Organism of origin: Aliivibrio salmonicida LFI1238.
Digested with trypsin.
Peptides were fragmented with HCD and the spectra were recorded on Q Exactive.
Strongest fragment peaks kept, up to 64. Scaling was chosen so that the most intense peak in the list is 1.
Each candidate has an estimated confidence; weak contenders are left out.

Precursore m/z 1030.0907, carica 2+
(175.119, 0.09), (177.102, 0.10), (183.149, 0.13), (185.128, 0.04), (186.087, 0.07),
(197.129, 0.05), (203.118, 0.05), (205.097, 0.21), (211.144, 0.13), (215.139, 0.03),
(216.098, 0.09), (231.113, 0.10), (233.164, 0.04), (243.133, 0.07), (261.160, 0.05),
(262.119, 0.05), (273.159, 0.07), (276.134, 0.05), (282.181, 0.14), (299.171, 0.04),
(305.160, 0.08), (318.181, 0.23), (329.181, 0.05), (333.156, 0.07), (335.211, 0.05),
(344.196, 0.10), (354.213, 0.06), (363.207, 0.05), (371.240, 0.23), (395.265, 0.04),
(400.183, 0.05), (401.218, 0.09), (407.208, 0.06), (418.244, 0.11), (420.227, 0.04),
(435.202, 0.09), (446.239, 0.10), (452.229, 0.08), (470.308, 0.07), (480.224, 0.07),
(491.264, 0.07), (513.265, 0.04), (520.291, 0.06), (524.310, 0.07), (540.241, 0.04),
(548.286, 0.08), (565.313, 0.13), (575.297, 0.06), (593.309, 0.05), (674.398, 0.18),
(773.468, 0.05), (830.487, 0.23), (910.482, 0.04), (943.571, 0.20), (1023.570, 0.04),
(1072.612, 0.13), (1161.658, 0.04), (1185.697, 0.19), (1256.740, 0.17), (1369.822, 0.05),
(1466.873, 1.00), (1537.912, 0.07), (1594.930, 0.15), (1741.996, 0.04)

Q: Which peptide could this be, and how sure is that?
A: GFLFGAPLALELGVGFVPVR
Estimated probability: 99%

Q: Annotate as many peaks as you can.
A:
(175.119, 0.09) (y1), (177.102, 0.10) (a2), (183.149, 0.13) (int(PL-CO)), (185.128, 0.04) (int(LA)), (186.087, 0.07) (?),
(197.129, 0.05) (int(VP)), (203.118, 0.05) (?), (205.097, 0.21) (b2), (211.144, 0.13) (int(PL)), (215.139, 0.03) (int(LE-CO)),
(216.098, 0.09) (?), (231.113, 0.10) (?), (233.164, 0.04) (int(FL-CO)), (243.133, 0.07) (int(LE)), (261.160, 0.05) (int(FL)),
(262.119, 0.05) (?), (273.159, 0.07) (?), (276.134, 0.05) (int(FGA)), (282.181, 0.14) (int(APL)), (299.171, 0.04) (?),
(305.160, 0.08) (?), (318.181, 0.23) (b3), (329.181, 0.05) (?), (333.156, 0.07) (?), (335.211, 0.05) (?),
(344.196, 0.10) (int(FVP)), (354.213, 0.06) (y3-NH3), (363.207, 0.05) (?), (371.240, 0.23) (y3), (395.265, 0.04) (int(PLAL)),
(400.183, 0.05) (?), (401.218, 0.09) (int(GFVP)), (407.208, 0.06) (?), (418.244, 0.11) (?), (420.227, 0.04) (?),
(435.202, 0.09) (?), (446.239, 0.10) (?), (452.229, 0.08) (?), (470.308, 0.07) (y4), (480.224, 0.07) (?),
(491.264, 0.07) (?), (513.265, 0.04) (?), (520.291, 0.06) (?), (524.310, 0.07) (int(PLALE)), (540.241, 0.04) (?),
(548.286, 0.08) (?), (565.313, 0.13) (a6), (575.297, 0.06) (b6-H2O), (593.309, 0.05) (b6), (674.398, 0.18) (y6),
(773.468, 0.05) (y7), (830.487, 0.23) (y8), (910.482, 0.04) (?), (943.571, 0.20) (y9), (1023.570, 0.04) (?),
(1072.612, 0.13) (y10), (1161.658, 0.04) (?), (1185.697, 0.19) (y11), (1256.740, 0.17) (y12), (1369.822, 0.05) (y13),
(1466.873, 1.00) (y14), (1537.912, 0.07) (y15), (1594.930, 0.15) (y16), (1741.996, 0.04) (y17)